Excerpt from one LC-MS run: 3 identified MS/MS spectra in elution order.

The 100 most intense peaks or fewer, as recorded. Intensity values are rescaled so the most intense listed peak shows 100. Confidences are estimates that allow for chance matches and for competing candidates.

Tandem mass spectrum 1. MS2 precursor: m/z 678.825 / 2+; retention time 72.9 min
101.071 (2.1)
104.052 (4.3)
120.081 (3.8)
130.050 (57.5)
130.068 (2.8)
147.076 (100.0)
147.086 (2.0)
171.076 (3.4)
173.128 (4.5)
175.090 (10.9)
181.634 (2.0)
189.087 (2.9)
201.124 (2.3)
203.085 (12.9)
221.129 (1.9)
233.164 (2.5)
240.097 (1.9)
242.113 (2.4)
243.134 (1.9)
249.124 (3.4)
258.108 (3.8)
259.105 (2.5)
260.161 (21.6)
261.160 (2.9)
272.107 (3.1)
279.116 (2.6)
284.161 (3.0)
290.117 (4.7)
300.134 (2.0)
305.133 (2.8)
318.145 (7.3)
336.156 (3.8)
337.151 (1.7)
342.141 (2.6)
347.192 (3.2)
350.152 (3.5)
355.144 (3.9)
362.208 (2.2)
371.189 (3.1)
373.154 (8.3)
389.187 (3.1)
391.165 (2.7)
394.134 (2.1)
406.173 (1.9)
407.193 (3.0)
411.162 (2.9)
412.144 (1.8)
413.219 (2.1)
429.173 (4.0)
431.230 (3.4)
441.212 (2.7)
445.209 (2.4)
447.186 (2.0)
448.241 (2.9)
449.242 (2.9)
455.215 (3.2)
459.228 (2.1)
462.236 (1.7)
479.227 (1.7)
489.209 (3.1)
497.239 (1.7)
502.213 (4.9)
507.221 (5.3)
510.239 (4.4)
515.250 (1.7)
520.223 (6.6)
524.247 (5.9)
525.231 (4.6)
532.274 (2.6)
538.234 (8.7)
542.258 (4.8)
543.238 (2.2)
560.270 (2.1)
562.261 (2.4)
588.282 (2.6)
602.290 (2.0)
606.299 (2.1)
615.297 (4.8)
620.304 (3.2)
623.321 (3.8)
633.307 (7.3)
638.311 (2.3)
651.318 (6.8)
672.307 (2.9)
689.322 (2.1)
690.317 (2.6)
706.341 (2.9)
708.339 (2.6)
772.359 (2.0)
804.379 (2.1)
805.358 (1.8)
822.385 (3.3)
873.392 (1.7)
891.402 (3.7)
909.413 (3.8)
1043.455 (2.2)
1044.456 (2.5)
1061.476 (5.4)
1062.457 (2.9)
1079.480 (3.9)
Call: MASTFIGNSTSIQ, confident
Calculated mass: 1355.6391 Da | Residues the ladder does not order: M1-A2
What each peak is: y1 = 147.08, y2 = 260.16, y3 = 347.19, y4 = 448.24, y7 = 706.34, b2 = 203.09, b3 = 290.12, b4 = 391.17, b5 = 538.23, b6 = 651.32, b7 = 708.34, b8 = 822.39, b9 = 909.41, y1-NH3 = 130.05, y2-NH3 = 243.13, b3-H2O = 272.11, b4-H2O = 373.15, b5-H2O = 520.22, b6-H2O = 633.31, b8-H2O = 804.38, b8-NH3 = 805.36, b9-H2O = 891.40, b11-H2O = 1079.48, a2 = 175.09, a5 = 510.24, a6 = 623.32, int(ST-H2O) = 171.08, int(SI-CO) = 173.13, int(ST) = 189.09, int(SI) = 201.12, int(TF-CO) = 221.13, int(FI-CO) = 233.16, int(TF) = 249.12, int(GNS) = 259.11, int(FI) = 261.16, int(STF-H2O) = 318.15, int(STF) = 336.16, int(TFI) = 362.21, int(ASTF) = 407.19, int(STFI) = 449.24, imm(Q) = 101.07, imm(M) = 104.05, imm(F) = 120.08

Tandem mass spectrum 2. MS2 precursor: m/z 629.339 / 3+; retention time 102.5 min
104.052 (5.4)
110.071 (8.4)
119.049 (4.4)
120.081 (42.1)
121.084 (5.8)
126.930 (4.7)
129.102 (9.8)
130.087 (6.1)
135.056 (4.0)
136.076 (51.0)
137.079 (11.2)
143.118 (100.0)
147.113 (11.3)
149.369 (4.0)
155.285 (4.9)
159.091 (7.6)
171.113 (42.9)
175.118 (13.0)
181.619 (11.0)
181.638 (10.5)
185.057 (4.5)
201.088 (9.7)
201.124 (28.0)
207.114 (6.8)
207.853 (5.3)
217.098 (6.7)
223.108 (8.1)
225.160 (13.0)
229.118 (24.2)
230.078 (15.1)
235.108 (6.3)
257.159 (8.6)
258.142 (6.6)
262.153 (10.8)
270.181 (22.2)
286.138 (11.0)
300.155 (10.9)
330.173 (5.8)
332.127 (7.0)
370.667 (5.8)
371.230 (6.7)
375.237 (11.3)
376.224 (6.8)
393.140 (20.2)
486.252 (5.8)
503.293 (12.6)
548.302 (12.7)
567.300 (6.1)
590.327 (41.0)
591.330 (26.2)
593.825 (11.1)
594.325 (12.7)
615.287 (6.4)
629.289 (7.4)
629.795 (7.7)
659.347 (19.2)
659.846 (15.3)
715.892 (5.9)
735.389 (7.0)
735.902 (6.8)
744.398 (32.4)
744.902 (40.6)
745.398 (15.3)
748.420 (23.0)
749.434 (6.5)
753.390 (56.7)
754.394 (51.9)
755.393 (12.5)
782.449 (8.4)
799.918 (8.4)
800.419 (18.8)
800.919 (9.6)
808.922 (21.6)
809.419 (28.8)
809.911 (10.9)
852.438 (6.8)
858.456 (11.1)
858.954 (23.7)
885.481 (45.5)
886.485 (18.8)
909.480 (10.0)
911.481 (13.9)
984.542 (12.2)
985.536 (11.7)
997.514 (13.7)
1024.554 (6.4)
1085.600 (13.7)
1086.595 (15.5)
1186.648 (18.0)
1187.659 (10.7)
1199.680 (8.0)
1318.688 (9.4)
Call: GIVEGLMTTVHSITATQK, confident
Calculated mass: 1884.9979 Da | Residues the ladder does not order: G1-I2, S12-I13, T14-A15, T16-Q17
What each peak is: y1 = 147.11, y3 = 376.22, y5 = 548.30, y7 = 748.42, y8 = 885.48, y9 = 984.54, y10 = 1085.60, y11 = 1186.65, y11(2+) = 593.83, y12(2+) = 659.35, y13(2+) = 715.89, y14(2+) = 744.40, y15(2+) = 808.92, y16(2+) = 858.46, b2 = 171.11, b3 = 270.18, y1-H2O = 129.10, y1-NH3 = 130.09, y2-H2O = 257.16, y2-NH3 = 258.14, y14-H2O(2+) = 735.39, y15-H2O(2+) = 799.92, a2 = 143.12, int(VEG) = 286.14, int(EGL) = 300.16, imm(M) = 104.05, imm(H) = 110.07, y11(2+) iso1 = 594.33, y12(2+) iso1 = 659.85, y14(2+) iso1 = 744.90, y14(2+) iso2 = 745.40, y15(2+) iso1 = 809.42, y8 iso1 = 886.49, y10 iso1 = 1086.60, y11 iso1 = 1187.66

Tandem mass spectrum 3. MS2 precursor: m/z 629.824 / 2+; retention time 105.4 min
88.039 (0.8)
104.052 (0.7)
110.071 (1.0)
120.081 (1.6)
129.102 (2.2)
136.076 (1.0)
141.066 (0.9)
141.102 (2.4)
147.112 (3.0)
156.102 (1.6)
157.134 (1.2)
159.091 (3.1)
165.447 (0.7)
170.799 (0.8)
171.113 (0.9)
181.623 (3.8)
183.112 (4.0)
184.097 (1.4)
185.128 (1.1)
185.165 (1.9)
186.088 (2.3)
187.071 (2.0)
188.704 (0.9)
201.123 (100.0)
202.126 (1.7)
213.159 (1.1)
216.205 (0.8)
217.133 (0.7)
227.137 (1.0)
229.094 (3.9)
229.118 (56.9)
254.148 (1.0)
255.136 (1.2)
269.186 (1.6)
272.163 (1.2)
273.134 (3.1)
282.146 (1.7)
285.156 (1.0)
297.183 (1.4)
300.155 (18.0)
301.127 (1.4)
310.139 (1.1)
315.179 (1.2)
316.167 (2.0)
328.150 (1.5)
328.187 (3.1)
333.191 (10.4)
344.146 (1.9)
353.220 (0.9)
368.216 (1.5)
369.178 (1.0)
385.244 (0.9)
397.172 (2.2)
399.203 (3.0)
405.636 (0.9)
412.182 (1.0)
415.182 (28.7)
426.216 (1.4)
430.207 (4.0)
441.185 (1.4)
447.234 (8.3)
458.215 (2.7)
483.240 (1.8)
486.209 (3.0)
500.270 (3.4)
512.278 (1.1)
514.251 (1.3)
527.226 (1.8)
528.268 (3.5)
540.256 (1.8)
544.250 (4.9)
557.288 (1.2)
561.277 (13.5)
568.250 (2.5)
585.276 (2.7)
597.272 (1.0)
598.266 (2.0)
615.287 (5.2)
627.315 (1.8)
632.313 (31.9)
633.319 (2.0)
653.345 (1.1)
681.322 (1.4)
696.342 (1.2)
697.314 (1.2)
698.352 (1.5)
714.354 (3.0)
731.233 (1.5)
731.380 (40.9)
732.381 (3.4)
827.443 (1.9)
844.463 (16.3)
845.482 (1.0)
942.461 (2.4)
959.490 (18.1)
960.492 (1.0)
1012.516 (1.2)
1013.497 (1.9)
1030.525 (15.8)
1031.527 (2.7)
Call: DLADIVANNWK, confident
Calculated mass: 1257.6354 Da | Residues the ladder does not order: D1-L2
What each peak is: y1 = 147.11, y2 = 333.19, y3 = 447.23, y4 = 561.28, y5 = 632.31, y6 = 731.38, y7 = 844.46, y8 = 959.49, y9 = 1030.53, b2 = 229.12, b3 = 300.16, b4 = 415.18, b5 = 528.27, y1-H2O = 129.10, y2-H2O = 315.18, y2-NH3 = 316.17, y3-NH3 = 430.21, y4-NH3 = 544.25, y5-NH3 = 615.29, y6-NH3 = 714.35, y7-NH3 = 827.44, y8-NH3 = 942.46, y9-H2O = 1012.52, y9-NH3 = 1013.50, b3-H2O = 282.15, b4-H2O = 397.17, a1 = 88.04, a2 = 201.12, a3 = 272.16, a5 = 500.27, int(LA-CO) = 157.13, int(VA) = 171.11, int(LA) = 185.13, int(IV-CO) = 185.17, int(AN) = 186.09, int(AD) = 187.07, int(IV) = 213.16, int(NN) = 229.09, int(NW-CO) = 273.13, int(VAN) = 285.16, int(NW) = 301.13, int(DIV) = 328.19, int(ANNW) = 486.21, imm(W) = 159.09, a2 iso1 = 202.13, y5 iso1 = 633.32, y6 iso1 = 732.38, y8 iso1 = 960.49, y9 iso1 = 1031.53

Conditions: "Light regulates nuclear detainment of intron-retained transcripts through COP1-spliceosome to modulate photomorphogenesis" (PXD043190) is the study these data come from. The sample material stems from Arabidopsis thaliana. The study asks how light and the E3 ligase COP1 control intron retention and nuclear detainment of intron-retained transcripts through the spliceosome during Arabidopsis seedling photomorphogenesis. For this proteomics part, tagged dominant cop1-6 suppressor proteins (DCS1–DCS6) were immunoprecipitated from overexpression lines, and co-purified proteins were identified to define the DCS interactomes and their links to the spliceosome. Sample details: genotype: DCS3 overexpression (HA tag); treatment: immunoprecipitation bait DCS3 (HA tag). Proteolysis was carried out with trypsin. MS2 spectra: HCD, acquired on Orbitrap Fusion.